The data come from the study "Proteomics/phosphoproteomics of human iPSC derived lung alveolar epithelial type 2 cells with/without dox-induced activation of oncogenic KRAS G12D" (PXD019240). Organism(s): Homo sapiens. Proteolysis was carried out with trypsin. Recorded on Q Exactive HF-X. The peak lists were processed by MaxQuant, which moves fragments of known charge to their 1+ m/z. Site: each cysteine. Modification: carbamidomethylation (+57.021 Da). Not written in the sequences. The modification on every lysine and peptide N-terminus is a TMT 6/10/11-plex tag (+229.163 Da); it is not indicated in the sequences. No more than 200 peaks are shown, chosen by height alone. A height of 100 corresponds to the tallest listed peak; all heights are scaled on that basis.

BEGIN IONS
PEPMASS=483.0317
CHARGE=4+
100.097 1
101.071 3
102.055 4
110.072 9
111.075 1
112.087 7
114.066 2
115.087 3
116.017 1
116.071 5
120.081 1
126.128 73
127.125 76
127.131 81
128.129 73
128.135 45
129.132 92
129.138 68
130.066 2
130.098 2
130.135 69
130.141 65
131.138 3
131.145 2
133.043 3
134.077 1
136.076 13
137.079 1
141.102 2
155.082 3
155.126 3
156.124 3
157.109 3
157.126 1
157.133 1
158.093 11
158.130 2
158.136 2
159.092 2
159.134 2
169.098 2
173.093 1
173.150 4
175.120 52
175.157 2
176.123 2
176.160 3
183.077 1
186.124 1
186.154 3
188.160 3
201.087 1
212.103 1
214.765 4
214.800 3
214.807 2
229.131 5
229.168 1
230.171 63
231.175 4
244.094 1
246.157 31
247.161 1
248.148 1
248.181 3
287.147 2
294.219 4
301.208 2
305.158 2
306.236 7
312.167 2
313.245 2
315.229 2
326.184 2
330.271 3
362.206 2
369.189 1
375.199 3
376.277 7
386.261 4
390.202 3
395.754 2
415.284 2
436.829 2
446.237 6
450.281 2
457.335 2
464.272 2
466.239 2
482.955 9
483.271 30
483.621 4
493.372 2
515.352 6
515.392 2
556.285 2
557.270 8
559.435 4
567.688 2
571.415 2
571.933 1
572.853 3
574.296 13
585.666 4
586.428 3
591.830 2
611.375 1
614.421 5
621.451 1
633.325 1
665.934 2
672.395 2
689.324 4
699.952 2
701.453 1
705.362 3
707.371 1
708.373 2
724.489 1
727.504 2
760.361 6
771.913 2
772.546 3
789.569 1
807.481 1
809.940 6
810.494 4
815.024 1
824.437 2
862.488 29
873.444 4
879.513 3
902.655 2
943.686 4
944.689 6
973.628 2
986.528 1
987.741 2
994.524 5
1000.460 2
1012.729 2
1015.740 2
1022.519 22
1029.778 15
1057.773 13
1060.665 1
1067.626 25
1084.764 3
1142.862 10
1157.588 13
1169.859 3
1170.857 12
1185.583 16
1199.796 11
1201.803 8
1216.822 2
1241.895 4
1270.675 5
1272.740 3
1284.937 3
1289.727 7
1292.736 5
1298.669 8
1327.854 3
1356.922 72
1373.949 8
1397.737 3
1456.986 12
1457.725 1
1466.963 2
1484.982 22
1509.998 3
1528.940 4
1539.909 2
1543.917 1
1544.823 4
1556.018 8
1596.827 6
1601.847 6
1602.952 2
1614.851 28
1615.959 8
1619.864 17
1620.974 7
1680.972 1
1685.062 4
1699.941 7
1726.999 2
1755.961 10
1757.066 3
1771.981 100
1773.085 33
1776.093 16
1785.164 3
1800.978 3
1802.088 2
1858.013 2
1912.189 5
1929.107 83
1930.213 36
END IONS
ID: CKDCYLVKR
Posterior probability: 0.99
PTMs: only the fixed ones
Theoretical neutral mass: 1928.0944 Da
Mass error: +1.7 ppm
Backbone bonds with an ion: 8 of 8
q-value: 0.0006
From protein: Large ribosomal subunit protein bL36m (MRPL36, Q9P0J6)
Protein positions: 76-84
Species: Homo sapiens
Neutral mass: 1928.098 Da
Residues whose order the peaks leave open: none
Peaks accounted for: 112.087 -> Imm-R-NH3 | 126.128 -> reporter ion | 127.125 -> reporter ion | 127.131 -> reporter ion | 128.129 -> reporter ion | 128.135 -> reporter ion | 129.132 -> reporter ion | 129.138 -> reporter ion | 130.135 -> reporter ion | 130.141 -> reporter ion | 131.138 -> reporter ion | 131.145 -> reporter ion | 133.043 -> Imm-C(cam) | 136.076 -> Imm-Y | 137.079 -> Imm-Y M+1 | 157.109 -> y1-H2O | 158.093 -> y1-NH3 | 175.120 -> y1 | 176.123 -> y1 M+1 | 230.171 -> tag ion | 231.175 -> tag ion M+1 | 362.206 -> a1 | 390.202 -> b1 | 515.352 -> y2-NH3 | 585.666 -> b8 3+ | 591.830 -> y7 2+ | 614.421 -> y3-NH3 | 727.504 -> y4-NH3 | 862.488 -> b3 | 994.524 -> a4 | 1022.519 -> b4 | 1067.626 -> y6 | 1157.588 -> a5 | 1185.583 -> b5 | 1270.675 -> a6 | 1298.669 -> b6 | 1397.737 -> b7 | 1539.909 -> y8 | 1929.107 -> precursor